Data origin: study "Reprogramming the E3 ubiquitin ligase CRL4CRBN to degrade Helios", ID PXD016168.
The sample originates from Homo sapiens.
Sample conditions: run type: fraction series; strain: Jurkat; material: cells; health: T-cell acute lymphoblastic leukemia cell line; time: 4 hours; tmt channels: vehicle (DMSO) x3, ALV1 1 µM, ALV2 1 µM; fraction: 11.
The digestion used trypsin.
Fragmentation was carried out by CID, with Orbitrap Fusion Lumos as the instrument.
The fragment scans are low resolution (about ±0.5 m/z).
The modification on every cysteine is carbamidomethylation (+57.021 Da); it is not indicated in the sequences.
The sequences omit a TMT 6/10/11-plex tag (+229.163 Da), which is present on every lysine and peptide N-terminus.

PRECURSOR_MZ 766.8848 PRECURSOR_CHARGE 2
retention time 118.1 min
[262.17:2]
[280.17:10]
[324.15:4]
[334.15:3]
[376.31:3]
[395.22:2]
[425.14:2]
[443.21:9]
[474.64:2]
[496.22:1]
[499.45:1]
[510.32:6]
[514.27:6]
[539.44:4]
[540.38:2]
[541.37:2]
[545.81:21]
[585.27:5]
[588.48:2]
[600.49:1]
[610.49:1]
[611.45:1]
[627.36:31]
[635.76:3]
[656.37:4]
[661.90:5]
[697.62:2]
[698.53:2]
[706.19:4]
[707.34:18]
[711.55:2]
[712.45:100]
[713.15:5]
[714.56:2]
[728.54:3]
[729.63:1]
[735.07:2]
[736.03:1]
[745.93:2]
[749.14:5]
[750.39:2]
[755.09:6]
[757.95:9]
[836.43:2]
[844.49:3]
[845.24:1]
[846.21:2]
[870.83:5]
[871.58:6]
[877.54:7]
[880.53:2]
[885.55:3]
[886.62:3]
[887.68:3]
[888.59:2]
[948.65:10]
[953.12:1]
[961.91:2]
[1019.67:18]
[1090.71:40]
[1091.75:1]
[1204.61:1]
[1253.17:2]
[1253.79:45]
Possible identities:
* VGLTNYAAAYCT (very high, 99%)
Chemical formula: C65[13C]4H106N15[15N]O21S; Theoretical neutral mass: 1531.7544 Da; Error: +0.4 ppm; Share of listed intensity explained: 37%; Organism: Homo sapiens; Residues the ladder does not order: V1-L3, N5-Y6, C11-T12
Annotated peaks: 280.17 y2; 443.21 y3; 514.27 y4; 585.27 y5; 656.37 y6; 499.45 b3; 600.49 b4; 877.54 b6; 948.65 b7; 1019.67 b8; 1090.71 b9; 1253.79 b10; 262.17 y2-H2O; 697.62 b5-NH3; 757.95 precursor-H2O^2+; 1091.75 b9 isotope